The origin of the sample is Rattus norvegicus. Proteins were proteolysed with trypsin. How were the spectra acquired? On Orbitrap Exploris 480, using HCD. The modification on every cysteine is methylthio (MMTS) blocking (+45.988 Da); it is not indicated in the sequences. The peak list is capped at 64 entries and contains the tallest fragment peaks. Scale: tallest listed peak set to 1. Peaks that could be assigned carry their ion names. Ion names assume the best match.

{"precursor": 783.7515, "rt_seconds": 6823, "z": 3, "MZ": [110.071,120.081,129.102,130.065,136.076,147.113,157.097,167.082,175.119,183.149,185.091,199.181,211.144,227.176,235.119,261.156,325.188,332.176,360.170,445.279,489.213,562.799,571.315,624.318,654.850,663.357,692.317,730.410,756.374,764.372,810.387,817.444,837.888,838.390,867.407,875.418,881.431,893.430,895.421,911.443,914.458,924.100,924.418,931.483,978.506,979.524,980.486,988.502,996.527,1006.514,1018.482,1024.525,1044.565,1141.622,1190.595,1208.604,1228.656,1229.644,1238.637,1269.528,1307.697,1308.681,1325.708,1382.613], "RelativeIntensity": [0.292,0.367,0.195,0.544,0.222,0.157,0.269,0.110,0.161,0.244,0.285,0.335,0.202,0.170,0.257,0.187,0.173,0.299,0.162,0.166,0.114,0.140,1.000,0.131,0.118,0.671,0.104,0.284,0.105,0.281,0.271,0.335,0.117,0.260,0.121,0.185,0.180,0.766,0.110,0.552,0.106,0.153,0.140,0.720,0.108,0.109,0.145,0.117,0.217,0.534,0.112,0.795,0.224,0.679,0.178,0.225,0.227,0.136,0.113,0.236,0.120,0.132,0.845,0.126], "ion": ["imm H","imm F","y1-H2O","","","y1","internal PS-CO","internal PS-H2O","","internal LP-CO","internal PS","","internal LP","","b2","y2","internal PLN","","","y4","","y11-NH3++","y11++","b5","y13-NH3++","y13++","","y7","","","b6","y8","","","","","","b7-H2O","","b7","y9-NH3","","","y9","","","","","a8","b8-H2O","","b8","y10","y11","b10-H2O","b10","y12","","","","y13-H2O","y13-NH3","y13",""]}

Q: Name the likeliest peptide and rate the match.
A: HPFIEWTLPSPLNSGLDLANK (0.99)

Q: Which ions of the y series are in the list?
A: y1, y2, y4, y7, y8, y9, y10, y11, y12 and y13.